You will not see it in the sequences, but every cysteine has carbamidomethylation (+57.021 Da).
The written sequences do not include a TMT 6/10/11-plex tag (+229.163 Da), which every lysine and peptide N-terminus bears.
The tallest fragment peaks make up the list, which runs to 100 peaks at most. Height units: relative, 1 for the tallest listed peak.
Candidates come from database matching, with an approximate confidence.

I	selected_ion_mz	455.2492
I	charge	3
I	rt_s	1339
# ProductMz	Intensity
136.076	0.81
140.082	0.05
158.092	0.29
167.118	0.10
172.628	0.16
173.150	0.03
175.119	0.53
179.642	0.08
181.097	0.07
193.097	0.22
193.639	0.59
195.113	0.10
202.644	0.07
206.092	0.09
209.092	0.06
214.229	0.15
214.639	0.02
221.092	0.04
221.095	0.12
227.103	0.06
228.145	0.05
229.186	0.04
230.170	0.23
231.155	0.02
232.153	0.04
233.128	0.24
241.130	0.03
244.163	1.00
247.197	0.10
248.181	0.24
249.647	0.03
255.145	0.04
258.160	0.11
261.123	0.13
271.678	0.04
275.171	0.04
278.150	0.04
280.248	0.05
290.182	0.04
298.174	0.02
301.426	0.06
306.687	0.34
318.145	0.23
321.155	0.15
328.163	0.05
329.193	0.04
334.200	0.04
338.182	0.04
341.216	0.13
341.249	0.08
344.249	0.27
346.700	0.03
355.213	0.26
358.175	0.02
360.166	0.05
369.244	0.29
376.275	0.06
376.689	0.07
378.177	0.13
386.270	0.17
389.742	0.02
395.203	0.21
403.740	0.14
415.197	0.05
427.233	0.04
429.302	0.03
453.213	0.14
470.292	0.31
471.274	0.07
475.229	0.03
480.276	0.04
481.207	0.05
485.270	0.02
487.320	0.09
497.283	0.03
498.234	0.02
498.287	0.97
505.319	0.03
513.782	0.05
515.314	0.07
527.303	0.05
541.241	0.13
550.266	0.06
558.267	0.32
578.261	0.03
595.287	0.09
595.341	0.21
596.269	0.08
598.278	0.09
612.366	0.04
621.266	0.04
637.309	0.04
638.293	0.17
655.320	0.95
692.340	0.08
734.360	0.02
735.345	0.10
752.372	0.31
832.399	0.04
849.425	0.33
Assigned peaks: y1 at 175.119; y2 at 338.182; y3 at 395.203; y4 at 558.267; y5 at 655.320; y5^2 at 328.163; y6 at 752.372; y6^2 at 376.689; y7 at 849.425; b1 at 386.270; b1^2 at 193.639; b2 at 515.314; b2^2 at 258.160; b3 at 612.366; b3^2 at 306.687; b4^2 at 355.213; b5^2 at 403.740; b6^2 at 485.270; b7^2 at 513.782; y1-NH3 at 158.092; y2-NH3 at 321.155; y3-NH3 at 378.177; y4-NH3 at 541.241; y5-NH3 at 638.293; y6-NH3 at 735.345; y7-NH3 at 832.399; b2-NH3 at 498.287; b2-NH3^2 at 249.647; b3-NH3 at 595.341; b3-NH3^2 at 298.174; b4-NH3^2 at 346.700; a2 at 487.320; internal PP-CO at 167.118; internal YG-CO at 193.097; internal PP at 195.113; internal EP-H2O at 209.092; internal YG at 221.092; internal EP at 227.103; internal PY-CO at 233.128; internal PY at 261.123; internal PYG at 318.145; internal PPY at 358.175; internal PPYG at 415.197; internal PYGY at 481.207; internal PPYGY at 578.261; imm Y at 136.076; intact tag at 230.170
Interpretation: REPPPYGYR
Match confidence: 99%
Other contenders: none
Modified residues: only the fixed ones | Error: +0.8 ppm | Matched intensity: 65% | Protein's organism: Mus musculus | Stretches of unproven order: none

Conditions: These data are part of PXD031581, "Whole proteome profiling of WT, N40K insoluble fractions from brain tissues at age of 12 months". The material is from Mus musculus. Recorded for this sample: run type: fraction series; material: hippocampus; time: 12 months of age; extract: RIPA-insoluble fraction (8 M urea, 2% SDS); tmt mix: wild type and N40K transgenic; fraction: 29. The peptides come from proteins digested with trypsin. Mass spectrometer: Q Exactive HF. Fragmentation method: HCD.